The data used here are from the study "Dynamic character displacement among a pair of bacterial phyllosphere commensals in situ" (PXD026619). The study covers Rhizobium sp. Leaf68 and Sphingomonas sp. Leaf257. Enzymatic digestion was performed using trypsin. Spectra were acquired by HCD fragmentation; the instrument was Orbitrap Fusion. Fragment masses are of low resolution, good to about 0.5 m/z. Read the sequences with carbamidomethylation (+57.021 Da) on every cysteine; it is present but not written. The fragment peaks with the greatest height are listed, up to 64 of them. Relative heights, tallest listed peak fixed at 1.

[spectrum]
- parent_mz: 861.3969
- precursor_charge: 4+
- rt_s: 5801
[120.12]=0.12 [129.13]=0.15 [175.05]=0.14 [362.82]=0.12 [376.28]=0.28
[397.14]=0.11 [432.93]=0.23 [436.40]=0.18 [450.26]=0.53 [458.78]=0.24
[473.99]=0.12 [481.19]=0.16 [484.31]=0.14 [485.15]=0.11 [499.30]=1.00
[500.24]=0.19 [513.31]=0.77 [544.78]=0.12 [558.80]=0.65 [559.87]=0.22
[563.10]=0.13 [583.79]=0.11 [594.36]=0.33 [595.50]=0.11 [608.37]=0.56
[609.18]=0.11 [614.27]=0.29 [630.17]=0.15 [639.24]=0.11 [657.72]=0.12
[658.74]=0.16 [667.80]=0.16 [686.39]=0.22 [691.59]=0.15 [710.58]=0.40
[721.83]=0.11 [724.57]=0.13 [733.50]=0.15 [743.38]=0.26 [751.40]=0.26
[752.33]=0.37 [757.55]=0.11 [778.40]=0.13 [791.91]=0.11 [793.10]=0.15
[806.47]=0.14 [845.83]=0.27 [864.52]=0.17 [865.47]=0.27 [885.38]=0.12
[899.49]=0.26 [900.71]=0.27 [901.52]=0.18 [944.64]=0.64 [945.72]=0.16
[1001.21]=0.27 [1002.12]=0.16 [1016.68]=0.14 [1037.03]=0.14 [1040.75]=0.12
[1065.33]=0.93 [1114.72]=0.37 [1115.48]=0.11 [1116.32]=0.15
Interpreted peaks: 175.05 y1+ +R, 499.30 y4+ +PVQ, 614.27 y5+ +D, 751.40 y6+ +H, 376.28 y6++, 864.52 y7+ +I, 432.93 y7++, 791.91 y13++, 865.47 y14++ +F, 944.64 y16++ +SA, 1001.21 y17++ +L, 691.59 y18+++ +A, 1065.33 y19++ +G, 1114.72 y20++ +V, 639.24 b6+, 752.33 b7+ +I, 899.49 b8+ +M[+15.9949], 450.26 b8++, 558.80 b10++ +CG, 608.37 b11++ +V, 657.72 b12++ +V, 686.39 b13++ +G, 721.83 b14++ +A, 778.40 b15++ +L, 710.58 y19+++ or y12++, 120.12 Imm-F, 500.24 y4+ isotope
Shortlist:
  DAHPM[+15.9949]AIM[+15.9949]CGVVGALSAFYHDSTDIHDPVQR - 99%
Mods: oxidation on M5 and oxidation on M8
Calculated monoisotopic mass: 3441.5540 Da
Precursor error: +1.3 ppm
Intensity explained: 58%
Backbone bonds with an ion: 16 of 30
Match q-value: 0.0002
Residues the ladder does not order: D1-A6, C9-G10, S16-A17, Y19-D24, P28-Q30